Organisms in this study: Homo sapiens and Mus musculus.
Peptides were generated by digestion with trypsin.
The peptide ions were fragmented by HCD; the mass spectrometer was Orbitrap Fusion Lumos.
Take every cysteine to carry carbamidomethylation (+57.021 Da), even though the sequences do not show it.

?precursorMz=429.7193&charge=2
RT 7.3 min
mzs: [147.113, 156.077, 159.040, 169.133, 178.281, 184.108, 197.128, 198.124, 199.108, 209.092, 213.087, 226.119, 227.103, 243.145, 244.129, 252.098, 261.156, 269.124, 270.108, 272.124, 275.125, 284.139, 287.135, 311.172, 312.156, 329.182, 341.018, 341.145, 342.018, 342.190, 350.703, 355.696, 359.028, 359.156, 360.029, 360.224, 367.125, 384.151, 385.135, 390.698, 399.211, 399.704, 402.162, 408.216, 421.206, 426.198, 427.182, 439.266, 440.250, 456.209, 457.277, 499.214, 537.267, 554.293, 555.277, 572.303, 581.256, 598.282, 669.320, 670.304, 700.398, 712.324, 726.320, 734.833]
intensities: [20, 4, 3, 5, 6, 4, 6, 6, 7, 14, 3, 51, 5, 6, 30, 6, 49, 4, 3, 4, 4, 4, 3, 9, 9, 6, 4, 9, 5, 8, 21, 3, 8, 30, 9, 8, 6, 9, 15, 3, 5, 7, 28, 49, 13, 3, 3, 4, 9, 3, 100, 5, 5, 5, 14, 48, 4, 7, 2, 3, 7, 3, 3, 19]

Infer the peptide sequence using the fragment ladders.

The neutral mass is 857.424 Da for the 2+ precursor at m/z 429.7193.

y series (read from the C-terminus; start 19.018, water plus a proton):
y1 147.113: +128.095 = K
y2 261.156: +114.043 = N
y3 360.224: +99.068 = V
y4 457.277: +97.053 = P
y5 572.303: +115.026 = D
y6 700.398: +128.095 = K
From: last y ion; to: whole peptide (MH+); difference: 158.03 = D with the terminal +43.01

From the N-terminus, the b series, with one proton (1.007) as its origin:
b1 159.040: +158.033 = D with the terminal +43.01
b2 287.135: +128.095 = K
b3 402.162: +115.027 = D
b4 499.214: +97.052 = P
b5 598.282: +99.068 = V
b6 712.324: +114.042 = N
From: last b ion; to: whole peptide (MH+ - H2O); difference: 128.10 = K

The matching peptide is [Carbamyl]-DKDPVNK; 857.424 Da is its calculated mass.

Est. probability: 90%
Fragment matches:
- y4, 457.277
- y2, 261.156
- y5, 572.303
- y2-NH3, 244.129
- b3, 402.162
- y6++, 350.703
- y1, 147.113
- b3-NH3, 385.135
- y5-NH3, 555.277
- precursor-NH3++, 421.206
- internal DPV, 312.156
- internal PVN, 311.172
- y4-NH3, 440.250
- b3-H2O, 384.151
- y6-NH3++, 342.190
- y3, 360.224
- y6, 700.398
- b5, 598.282
- internal PV, 197.128
- y2-H2O, 243.145
- y5-H2O, 554.293
- internal PV-CO, 169.133
- b4, 499.214
- b5-NH3, 581.256
- b2-H2O, 269.124
- y4-H2O, 439.266
- b2, 287.135
- internal DPVN, 426.198
- internal DP, 213.087
- b1, 159.040
- b2-NH3, 270.108
- b6, 712.324